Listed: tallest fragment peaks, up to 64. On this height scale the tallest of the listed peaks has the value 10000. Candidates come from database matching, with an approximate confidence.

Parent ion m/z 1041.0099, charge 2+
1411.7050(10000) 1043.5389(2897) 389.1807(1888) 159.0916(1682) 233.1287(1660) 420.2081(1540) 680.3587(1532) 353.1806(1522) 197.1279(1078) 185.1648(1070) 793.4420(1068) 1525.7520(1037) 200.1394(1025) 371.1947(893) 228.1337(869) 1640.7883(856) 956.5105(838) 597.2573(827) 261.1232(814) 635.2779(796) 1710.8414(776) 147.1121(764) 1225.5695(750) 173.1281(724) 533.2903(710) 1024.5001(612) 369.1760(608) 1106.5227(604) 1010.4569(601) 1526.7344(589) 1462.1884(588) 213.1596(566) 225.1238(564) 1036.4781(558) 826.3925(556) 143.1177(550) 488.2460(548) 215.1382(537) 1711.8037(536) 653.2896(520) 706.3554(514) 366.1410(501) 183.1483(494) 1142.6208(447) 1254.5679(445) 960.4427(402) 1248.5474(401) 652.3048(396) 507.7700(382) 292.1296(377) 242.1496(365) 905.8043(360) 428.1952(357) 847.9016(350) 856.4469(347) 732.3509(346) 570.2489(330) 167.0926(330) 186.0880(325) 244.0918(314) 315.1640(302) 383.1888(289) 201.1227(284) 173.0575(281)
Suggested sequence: ELQANNPD[Carbamidomethyl]VSYLFLSADK
Match probability: 0.75
Also possible: nothing close
Fragment annotation:
ion	m/z
y1	147.11
int(LS-CO)	173.13
int(AN)	186.09
int(LS)	201.12
a2	215.14
b2-H2O	225.12
int(LQ)	242.15
y3-H2O	315.16
b3-H2O	353.18
int(PD[Carbamidomethyl]V)	369.18
b3	371.19
y4	420.21
y5	533.29
b6-H2O	652.30
b6-NH3	653.29
y6	680.36
y12++	706.36
int(PD[Carbamidomethyl]VSYL)	732.35
y7	793.44
y8	956.51
y9	1043.54
y10	1142.62
y12	1411.71
y13	1525.75
y15	1710.84

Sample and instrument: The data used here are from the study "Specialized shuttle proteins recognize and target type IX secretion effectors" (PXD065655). Sample species: Flavobacterium johnsoniae. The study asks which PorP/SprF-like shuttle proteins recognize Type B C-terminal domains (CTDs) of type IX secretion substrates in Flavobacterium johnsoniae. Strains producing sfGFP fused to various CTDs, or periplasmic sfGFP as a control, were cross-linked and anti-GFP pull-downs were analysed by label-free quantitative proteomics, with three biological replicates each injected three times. The digesting enzyme was trypsin. Measured on Q Exactive Plus. The peak lists were processed by MaxQuant, which moves fragments of known charge to their 1+ m/z.